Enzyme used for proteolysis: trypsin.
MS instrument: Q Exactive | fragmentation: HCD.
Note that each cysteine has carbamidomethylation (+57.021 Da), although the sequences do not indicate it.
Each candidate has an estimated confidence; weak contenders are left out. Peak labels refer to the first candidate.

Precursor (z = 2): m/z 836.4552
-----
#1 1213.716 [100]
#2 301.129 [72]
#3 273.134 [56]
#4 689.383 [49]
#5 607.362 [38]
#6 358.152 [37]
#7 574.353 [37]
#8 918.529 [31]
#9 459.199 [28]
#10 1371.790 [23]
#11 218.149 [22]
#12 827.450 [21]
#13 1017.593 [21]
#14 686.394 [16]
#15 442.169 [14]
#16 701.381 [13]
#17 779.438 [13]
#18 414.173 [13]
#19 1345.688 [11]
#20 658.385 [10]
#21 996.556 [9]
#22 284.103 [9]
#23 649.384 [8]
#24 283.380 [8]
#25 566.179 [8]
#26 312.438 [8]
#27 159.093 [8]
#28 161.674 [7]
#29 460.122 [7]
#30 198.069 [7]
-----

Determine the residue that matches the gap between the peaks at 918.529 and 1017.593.
The step is 99.064; valine (V) has residue mass 99.068 and matches it.

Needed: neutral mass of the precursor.
Computed: 1670.896 Da. Method: (m/z − 1.00728) × 2.

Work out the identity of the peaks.
y2 218.149, y6 574.353, y7 689.383, y9 918.529, y10 1017.593, y12 1213.716, y12 2+ 607.362, y14 1371.790, y14 2+ 686.394, y15 2+ 779.438, b2 301.129, b3 358.152, b4 459.199, b2-NH3 284.103, b4-NH3 442.169, a2 273.134, parent-H2O 2+ 827.450, imm. W 159.093

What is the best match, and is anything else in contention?
NWGTPVVTKDGVTVAK (prob. 99%)

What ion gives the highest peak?
m/z 1213.716 is y12: the last 12 residues (PVVTKDGVTVAK), charge 1+.

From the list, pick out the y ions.
y2, y6, y7, y9, y10, y12, y14 and y15.

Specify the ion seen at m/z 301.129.
The peak at m/z 301.129 is b2: the first 2 residues (NW), charge 1+.